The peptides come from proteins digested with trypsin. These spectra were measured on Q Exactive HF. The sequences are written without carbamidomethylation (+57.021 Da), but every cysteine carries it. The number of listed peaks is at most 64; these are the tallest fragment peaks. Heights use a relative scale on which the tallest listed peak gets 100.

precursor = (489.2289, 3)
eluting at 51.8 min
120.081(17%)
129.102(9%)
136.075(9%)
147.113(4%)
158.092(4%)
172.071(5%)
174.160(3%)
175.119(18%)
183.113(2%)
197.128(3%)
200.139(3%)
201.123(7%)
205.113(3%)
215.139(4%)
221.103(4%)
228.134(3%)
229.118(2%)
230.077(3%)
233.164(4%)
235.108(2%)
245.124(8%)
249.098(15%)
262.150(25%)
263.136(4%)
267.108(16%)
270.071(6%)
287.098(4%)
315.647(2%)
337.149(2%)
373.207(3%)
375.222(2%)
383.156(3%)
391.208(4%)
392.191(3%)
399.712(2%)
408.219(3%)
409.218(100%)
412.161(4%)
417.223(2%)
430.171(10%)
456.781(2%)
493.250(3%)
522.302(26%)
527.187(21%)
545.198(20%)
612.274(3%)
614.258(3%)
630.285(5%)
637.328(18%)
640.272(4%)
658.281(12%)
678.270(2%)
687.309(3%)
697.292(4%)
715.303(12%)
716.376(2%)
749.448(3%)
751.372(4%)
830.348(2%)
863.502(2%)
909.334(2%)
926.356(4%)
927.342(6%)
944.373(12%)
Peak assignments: 175.119 is y1 +R; 262.150 is y2 +S; 409.218 is y3 +F; 205.113 is y3^2; 522.302 is y4 +L; 637.328 is y5 +D; 751.372 is y6 +N; 267.108 is b2 +EH; 430.171 is b3 +Y; 545.198 is b4 +D; 658.281 is b5 +L; 715.303 is b6 +G; 944.373 is b8 +ND; 158.092 is y1-NH3; 245.124 is y2-NH3; 391.208 is y3-H2O; 392.191 is y3-NH3; 249.098 is b2-H2O; 412.161 is b3-H2O; 527.187 is b4-H2O; 640.272 is b5-H2O; 697.292 is b6-H2O; 926.356 is b8-H2O; 927.342 is b8-NH3; 630.285 is a5; 687.309 is a6; 172.071 is int. GN; 201.123 is int. DL-CO; 229.118 is int. DL; 230.077 is int. ND; 235.108 is int. FS; 287.098 is int. GND; 120.081 is immonium F; 136.075 is immonium Y
Rank 1: EHYDLGNDLFSR
Estimated confidence: 99%
Theoretical neutral mass: 1464.6634 Da | Matched intensity: 81% | Backbone bonds with an ion: 10 of 11 | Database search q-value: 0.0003 | Measured neutral mass: 1464.665 Da